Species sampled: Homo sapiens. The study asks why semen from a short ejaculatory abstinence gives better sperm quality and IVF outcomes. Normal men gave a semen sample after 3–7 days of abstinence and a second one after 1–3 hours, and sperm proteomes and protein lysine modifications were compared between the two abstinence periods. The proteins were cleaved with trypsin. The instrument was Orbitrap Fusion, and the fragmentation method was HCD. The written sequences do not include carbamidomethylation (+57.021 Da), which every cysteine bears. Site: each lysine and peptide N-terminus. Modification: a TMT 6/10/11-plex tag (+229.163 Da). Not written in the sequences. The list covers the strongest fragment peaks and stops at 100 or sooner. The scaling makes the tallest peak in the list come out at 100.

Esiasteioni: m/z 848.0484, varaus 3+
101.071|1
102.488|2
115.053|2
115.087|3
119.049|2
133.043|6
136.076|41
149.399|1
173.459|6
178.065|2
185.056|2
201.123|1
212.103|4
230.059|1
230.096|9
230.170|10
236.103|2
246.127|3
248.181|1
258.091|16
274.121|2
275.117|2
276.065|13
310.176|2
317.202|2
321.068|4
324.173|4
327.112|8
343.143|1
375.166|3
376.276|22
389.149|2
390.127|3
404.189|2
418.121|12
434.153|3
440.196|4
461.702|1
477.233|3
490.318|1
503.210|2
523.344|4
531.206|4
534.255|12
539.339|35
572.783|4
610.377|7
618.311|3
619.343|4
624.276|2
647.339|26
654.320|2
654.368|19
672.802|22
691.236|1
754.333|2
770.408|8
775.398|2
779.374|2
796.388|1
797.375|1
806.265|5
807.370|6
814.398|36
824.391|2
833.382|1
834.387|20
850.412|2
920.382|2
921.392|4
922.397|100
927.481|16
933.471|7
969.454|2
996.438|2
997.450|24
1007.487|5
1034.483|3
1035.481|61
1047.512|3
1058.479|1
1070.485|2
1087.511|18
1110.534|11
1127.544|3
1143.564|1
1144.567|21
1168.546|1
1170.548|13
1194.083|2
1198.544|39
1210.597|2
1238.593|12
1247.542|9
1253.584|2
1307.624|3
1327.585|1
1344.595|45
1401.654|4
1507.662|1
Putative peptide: SCGLCDLYPCCLCDYK
Match confidence: 99%
Error: -0.1 ppm
Backbone bonds with an ion: 15 of 15
Protein: Outer dense fiber protein 1 (ODF1, Q14990)
Protein positions: 64-79
Species: Homo sapiens
Order taken from the database: none
Explained peaks:
y1 376.276
y2 539.339
y3 654.368
y4 814.398
y5 927.481
y6 1087.511
y7 1247.542
y7++ 624.276
y8 1344.595
y8++ 672.802
y9 1507.662
y9++ 754.333
b1 317.202
b2 477.233
b3 534.255
b4 647.339
b5 807.370
b6 922.397
b7 1035.481
b8 1198.544
y4-H2O 796.388
y4-NH3 797.375
y6-NH3 1070.485
y13-NH3++ 996.438
a4 619.343
a5 779.374
a7 1007.487
a8 1170.548
int PC-CO 230.096
int LC-CO 246.127
int PC 258.091
int LC 274.121
int CD 276.065
int CC 321.068
int LCD 389.149
int PCC 418.121
int CCL 434.153
int PCCL 531.206
int PCCLC 691.236
int PCCLCD 806.265
imm. C(cam) 133.043
imm. Y 136.076
cleaved tag 230.170